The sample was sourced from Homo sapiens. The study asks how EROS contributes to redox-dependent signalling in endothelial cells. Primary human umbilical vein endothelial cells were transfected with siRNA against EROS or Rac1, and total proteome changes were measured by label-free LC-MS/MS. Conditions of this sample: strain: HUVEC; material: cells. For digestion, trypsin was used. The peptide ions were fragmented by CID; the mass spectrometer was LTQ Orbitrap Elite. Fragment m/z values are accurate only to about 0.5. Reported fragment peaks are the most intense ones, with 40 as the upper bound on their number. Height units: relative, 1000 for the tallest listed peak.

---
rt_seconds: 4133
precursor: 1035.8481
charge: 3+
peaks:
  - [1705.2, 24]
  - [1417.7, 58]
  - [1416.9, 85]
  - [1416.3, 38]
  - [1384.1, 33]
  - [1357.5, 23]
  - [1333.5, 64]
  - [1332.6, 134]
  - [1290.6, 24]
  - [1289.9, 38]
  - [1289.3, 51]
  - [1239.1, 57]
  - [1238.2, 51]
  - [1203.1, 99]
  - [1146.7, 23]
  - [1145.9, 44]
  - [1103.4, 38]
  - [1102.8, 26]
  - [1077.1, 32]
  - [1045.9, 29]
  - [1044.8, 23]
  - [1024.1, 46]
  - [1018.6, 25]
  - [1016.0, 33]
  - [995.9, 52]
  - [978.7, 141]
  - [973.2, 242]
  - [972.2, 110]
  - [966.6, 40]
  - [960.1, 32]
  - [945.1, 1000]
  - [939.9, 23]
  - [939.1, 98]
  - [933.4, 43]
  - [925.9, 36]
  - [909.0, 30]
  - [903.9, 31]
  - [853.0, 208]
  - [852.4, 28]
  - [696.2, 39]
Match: ATTPASTANSDVATIPTDTPLKEEN[+0.9840]EGFVK
Assignment confidence: more likely than not
What each peak is:
- y15++, 853.0
- y27-H2O+++, 939.1
- y27+++, 945.1
- y17++, 960.1
- y28+++, 978.7
- y20++, 1102.8
- y21++, 1145.9
- y22++, 1203.1
- y24++, 1289.3
- y11, 1290.6
- y25++, 1332.6
- y27++, 1416.9